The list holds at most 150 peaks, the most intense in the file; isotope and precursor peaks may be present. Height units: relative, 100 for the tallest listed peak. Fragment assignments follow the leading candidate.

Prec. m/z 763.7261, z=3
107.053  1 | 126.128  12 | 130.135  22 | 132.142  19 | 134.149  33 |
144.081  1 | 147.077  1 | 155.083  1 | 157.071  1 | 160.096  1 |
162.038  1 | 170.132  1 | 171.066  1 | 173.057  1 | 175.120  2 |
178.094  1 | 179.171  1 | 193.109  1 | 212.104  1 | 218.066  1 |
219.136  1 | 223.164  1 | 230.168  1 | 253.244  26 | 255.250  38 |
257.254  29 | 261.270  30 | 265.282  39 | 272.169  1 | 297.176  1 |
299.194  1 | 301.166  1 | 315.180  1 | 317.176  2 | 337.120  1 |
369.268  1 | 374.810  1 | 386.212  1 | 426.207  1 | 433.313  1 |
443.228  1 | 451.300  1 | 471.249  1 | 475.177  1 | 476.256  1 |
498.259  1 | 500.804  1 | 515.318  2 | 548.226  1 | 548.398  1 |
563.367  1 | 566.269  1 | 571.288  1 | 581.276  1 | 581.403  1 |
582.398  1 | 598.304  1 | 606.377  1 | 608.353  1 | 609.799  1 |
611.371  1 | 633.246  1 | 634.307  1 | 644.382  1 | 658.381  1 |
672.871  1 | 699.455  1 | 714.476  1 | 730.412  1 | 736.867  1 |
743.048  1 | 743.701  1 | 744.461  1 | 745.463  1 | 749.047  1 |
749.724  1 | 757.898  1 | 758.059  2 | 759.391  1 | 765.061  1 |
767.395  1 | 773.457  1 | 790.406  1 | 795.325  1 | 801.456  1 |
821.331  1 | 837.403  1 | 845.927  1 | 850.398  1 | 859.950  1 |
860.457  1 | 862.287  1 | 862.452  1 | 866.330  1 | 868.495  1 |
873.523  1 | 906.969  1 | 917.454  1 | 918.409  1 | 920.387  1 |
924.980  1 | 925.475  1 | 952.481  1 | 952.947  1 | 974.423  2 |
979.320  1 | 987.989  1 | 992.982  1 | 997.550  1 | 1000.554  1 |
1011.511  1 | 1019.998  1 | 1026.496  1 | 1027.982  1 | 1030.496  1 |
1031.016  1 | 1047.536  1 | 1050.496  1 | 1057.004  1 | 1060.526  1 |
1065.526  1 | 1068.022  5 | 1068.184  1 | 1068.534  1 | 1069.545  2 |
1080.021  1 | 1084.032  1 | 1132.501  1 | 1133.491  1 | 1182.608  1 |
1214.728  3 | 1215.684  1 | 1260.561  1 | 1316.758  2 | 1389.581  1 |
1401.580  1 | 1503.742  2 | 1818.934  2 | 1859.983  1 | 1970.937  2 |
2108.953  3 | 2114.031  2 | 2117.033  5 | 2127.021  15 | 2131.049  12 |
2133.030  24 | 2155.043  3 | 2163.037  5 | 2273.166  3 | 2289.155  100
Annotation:
m/z 175.12: y1 +R
m/z 386.21: y3 +PN
m/z 443.23: y4 +G
m/z 571.29: y5 +Q
m/z 974.42: y8 +GC(+57.02)W
m/z 1132.50: y10 +GT
m/z 1260.56: y11 +Q
m/z 1389.58: y12 +E
m/z 369.27: b1 2+ +(+304.21)-K(+304.21)
m/z 515.32: b3 2+ +YE
m/z 658.38: b6 2+ +QGT
m/z 859.95: b9 2+ +GC(+57.02)W
m/z 952.48: b11 2+ +QG
m/z 426.21: y4-NH3
m/z 757.90: b8-H2O 2+
m/z 758.06: prec-NH3 3+
m/z 2289.16: prec
m/z 126.13: tag reporter
m/z 130.14: tag reporter
m/z 132.14: tag reporter
m/z 134.15: tag reporter
Top hit: (+304.21)-K(+304.21)YEQGTGC(+57.02)WQGPNR [tentative]

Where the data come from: Derived from Cricetulus griseus. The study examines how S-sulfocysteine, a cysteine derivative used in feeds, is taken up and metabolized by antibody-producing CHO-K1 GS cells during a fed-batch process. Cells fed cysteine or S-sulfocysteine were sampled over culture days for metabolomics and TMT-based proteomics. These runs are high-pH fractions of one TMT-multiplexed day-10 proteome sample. Sample details: run type: fraction series; strain: CHO-K1 GS; material: cells; extract: tryptic peptides, high pH reversed-phase fraction; fraction: fraction 3. The protein sample was treated with trypsin for digestion. MS/MS acquired on timsTOF Pro.